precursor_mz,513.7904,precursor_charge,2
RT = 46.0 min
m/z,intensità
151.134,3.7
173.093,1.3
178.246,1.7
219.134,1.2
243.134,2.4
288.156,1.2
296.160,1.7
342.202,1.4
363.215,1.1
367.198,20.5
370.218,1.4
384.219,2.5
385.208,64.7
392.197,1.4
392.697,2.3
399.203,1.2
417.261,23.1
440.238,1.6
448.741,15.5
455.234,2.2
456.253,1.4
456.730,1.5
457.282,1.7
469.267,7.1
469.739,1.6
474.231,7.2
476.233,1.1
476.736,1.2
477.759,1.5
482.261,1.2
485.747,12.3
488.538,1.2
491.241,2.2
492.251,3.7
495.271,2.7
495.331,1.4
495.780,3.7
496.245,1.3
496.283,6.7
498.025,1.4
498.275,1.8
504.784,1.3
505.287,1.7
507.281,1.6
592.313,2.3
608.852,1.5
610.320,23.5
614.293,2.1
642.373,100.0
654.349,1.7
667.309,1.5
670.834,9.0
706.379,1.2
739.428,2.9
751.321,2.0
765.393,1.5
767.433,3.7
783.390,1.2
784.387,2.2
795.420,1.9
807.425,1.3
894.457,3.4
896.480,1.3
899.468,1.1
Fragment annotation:
288.156	y3 +PTA
385.208	y4 +P
610.320	y7 +PGA
417.261	b3 +RLF
642.373	b6 +PGA
739.428	b7 +P
370.218	b7^2
469.267	b9^2 +PT
173.093	y2-H2O
367.198	y4-H2O
592.313	y7-H2O
504.784	parent-H2O^2
296.160	int(PPT)
505.287	parent-H2O^2 iso1
Putative peptide: RLFPGAPPTA
Certainty: secure
Next best: none
Mods: none
Formula: C48H75N13O12
Theoretical neutral mass: 1025.5658 Da
Precursor error: +0.4 ppm
Explained intensity: 66%
Cleavages seen: 4 of 9
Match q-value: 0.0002
From protein: Transcription factor JunD (JUND, P17535)
Protein positions: 30-39
Species: Homo sapiens
Observed mass: 1025.566 Da
Looks chimeric with: GRHGVFLEL/2 at m/z 514.29, with b5 507.281, b6 654.349, b7 767.433, b8 896.480

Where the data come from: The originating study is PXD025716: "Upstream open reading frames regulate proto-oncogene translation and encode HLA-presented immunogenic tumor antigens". The sample material stems from Homo sapiens. Sample details: material: CD34-enriched hematopoietic progenitor cells from mobilized blood; clinical group: benign (no hematological malignancy); extract: HLA class I peptides (W6/32 immunoaffinity); method: nano-LC-MS/MS, Orbitrap Fusion Lumos, CID, positive. Peptides analyzed as is, no protease digest. The fragmentation method was CID.